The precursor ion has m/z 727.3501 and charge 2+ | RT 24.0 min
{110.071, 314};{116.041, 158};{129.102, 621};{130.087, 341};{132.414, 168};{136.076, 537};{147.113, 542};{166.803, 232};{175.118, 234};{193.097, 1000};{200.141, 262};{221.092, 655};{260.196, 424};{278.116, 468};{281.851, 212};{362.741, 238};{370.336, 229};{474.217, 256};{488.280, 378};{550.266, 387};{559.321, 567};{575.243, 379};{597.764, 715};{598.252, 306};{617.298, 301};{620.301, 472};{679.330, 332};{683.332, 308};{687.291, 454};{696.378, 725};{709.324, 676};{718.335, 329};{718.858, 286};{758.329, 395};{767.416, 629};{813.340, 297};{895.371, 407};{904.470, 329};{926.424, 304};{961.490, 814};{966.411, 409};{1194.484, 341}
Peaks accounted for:
  110.071 immonium H
  129.102 y1-H2O+
  130.087 y1-NH3+
  136.076 immonium Y
  147.113 y1+
  193.097 a2+
  221.092 b2+
  260.196 y2+
  278.116 b3+
  488.280 y4+
  559.321 y5+
  597.764 b12++
  617.298 y12++
  687.291 b7+
  696.378 y6+
  718.335 parent-H2O++
  758.329 b8+
  767.416 y7+
  895.371 b9+
  904.470 y8+
  961.490 y9+
  966.411 b10+
  1194.484 b12+
Peptide call: GYGSQGHAHANNLK
Probability: 0.99
Modified residues: none; Formula: C61H92N22O20; Calculated monoisotopic mass: 1452.6858 Da; Intensity explained: 67%; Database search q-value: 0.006; Neutral mass: 1452.686 Da

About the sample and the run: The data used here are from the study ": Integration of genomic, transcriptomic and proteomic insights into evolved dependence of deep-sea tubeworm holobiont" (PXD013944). Trophosome proteins extracted, separated by SDS-PAGE, in-gel trypsin digested; LC-MS/MS on LTQ Orbitrap; Mascot search against host and symbiont databases, emPAI quantitation. Conditions of this sample: organism: Paraescarpia echinospica with endosymbiont; material: trophosome; setting: deep-sea cold seep. Proteolysis was carried out with trypsin. The spectra were recorded on LTQ Orbitrap.